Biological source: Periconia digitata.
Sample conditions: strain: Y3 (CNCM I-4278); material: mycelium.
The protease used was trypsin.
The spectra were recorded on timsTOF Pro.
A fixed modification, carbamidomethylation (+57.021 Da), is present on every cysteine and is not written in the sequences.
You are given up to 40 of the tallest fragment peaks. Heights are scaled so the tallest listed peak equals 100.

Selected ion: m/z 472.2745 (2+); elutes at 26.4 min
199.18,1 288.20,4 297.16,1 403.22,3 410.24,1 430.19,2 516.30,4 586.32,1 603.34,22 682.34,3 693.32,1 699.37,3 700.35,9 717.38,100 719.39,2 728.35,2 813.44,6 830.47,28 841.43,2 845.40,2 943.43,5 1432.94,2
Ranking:
1. LLNSLDIR	99%
Calculated mass: 942.5498 Da | Precursor error: -16.3 ppm | Share of listed intensity explained: 90% | Bond coverage: 6 of 7 | Protein match: Proteasome subunit beta (PDIGIT_LOCUS14955, A0A9W4UTG5) | Location: 98-105 | Species: Periconia digitata | Precursor neutral mass: 942.534 Da | Order not shown by the fragments: I7-R8
Marked peaks:
199.18,1[a2] 288.20,4[y2] 297.16,1[n/a] 403.22,3[y3] 410.24,1[b4-H2O] 430.19,2[int(NSLD)] 516.30,4[y4] 586.32,1[y5-NH3] 603.34,22[y5] 682.34,3[n/a] 693.32,1[n/a] 699.37,3[y6-H2O] 700.35,9[y6-NH3] 717.38,100[y6] 719.39,2[n/a] 728.35,2[n/a] 813.44,6[y7-NH3] 830.47,28[y7] 841.43,2[n/a] 845.40,2[n/a] 943.43,5[n/a] 1432.94,2[n/a]